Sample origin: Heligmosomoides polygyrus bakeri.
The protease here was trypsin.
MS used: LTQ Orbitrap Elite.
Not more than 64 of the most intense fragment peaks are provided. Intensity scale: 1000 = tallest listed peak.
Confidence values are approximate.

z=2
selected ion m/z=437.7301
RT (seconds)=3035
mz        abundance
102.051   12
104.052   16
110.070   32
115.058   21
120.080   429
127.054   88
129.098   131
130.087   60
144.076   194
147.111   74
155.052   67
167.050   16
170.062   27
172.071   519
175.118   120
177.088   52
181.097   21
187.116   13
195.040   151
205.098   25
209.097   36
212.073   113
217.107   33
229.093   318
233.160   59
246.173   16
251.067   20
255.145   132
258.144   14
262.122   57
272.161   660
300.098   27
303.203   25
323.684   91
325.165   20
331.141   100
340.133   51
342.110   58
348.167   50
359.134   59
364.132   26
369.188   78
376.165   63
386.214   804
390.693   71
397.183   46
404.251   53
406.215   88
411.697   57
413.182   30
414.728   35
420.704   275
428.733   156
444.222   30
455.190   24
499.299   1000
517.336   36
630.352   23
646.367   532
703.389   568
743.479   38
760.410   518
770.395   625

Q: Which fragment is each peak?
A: 175.118: y1 +R | 386.214: y3 +NP | 499.299: y4 +L | 646.367: y5 +F | 323.684: y5^2+ | 703.389: y6 +G | 760.410: y7 +G | 172.071: b2 +NG | 229.093: b3 +G | 376.165: b4 +F | 255.145: y2-NH3 | 369.188: y3-NH3 | 359.134: b4-NH3 | 144.076: a2 | 348.167: a4 | 205.098: int. GF | 120.080: immonium F

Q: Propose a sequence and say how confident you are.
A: NGGFLNPR
Confidence in the match: near certain

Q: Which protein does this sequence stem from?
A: Zinc metalloproteinase (HPBE_LOCUS23140, A0A183GKC3), residues 349 to 356; it is shared, with other genes numbering 3.